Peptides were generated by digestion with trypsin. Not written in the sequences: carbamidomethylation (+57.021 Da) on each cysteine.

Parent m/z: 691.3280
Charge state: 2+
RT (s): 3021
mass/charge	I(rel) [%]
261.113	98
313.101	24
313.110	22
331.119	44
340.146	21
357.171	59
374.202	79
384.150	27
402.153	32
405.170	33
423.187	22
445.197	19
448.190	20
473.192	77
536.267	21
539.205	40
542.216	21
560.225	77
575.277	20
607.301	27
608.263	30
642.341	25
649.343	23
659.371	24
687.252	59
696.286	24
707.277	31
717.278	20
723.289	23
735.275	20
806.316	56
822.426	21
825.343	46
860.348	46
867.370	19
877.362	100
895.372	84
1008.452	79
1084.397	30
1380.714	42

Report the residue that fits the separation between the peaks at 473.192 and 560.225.
The interval measures 87.033 and matches serine (S), residue mass 87.032.

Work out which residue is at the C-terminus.
Q (glutamine).

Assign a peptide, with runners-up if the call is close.
TDNAASYTALLNQ
ID confidence: 99%

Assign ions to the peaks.
261.113: y2; 374.202: y3; 659.371: y6; 822.426: y7; 331.119: b3; 402.153: b4; 473.192: b5; 560.225: b6; 723.289: b7; 895.372: b9; 1008.452: b10; 357.171: y3-NH3; 642.341: y6-NH3; 313.110: b3-H2O; 384.150: b4-H2O; 542.216: b6-H2O; 806.316: b8-H2O; 877.362: b9-H2O; 445.197: a5; 867.370: a9

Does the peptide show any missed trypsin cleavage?
Missed sites: 0.

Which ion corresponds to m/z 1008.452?
m/z 1008.452 is assigned as b10, that is, the first 10 residues (TDNAASYTAL), charge 1+.